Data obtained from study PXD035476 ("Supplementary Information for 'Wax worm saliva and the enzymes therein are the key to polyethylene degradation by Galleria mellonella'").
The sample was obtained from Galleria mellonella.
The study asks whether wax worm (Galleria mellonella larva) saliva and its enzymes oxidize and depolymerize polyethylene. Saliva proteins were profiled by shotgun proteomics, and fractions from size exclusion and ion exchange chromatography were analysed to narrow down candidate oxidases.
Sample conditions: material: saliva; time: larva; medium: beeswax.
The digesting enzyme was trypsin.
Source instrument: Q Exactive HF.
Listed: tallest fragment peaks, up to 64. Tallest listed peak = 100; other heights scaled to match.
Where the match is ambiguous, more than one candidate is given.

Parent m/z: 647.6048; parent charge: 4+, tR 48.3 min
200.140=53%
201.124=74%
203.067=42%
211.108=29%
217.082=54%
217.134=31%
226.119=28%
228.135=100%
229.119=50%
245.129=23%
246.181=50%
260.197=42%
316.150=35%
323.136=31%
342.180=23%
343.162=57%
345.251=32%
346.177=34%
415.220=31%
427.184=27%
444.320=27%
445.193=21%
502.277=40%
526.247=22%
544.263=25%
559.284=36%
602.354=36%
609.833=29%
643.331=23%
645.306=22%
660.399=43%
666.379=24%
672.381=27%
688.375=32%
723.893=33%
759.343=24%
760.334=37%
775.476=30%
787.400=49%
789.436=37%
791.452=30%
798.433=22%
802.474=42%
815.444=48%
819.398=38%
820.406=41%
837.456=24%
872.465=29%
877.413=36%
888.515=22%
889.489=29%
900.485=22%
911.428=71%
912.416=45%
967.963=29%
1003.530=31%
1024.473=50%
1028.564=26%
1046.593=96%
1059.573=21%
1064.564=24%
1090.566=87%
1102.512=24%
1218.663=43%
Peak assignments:
246.181 → y2
345.251 → y3
444.320 → y4
660.399 → y6
789.436 → y7
888.515 → y8
1003.530 → y9
502.277 → y9++
1090.566 → y10
1218.663 → y11
609.833 → y11++
666.379 → y12++
723.893 → y13++
837.456 → y15++
1059.573 → y19++
228.135 → b2
342.180 → b3
815.444 → b7
1028.564 → b9
211.108 → b2-NH3
200.140 → a2
316.150 → internal-VES
343.162 → internal-NID
346.177 → internal-PFT
415.220 → internal-SEVV
445.193 → internal-VESE
Candidates, best first:
1. LNNKPFTVNIDIKSDVESEVVVK (prob. 99%)
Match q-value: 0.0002
Protein: Arylphorin (LOC113516268, Q24995)
Protein positions: 507-529
Taxon: Galleria mellonella
Neutral mass: 2586.390 Da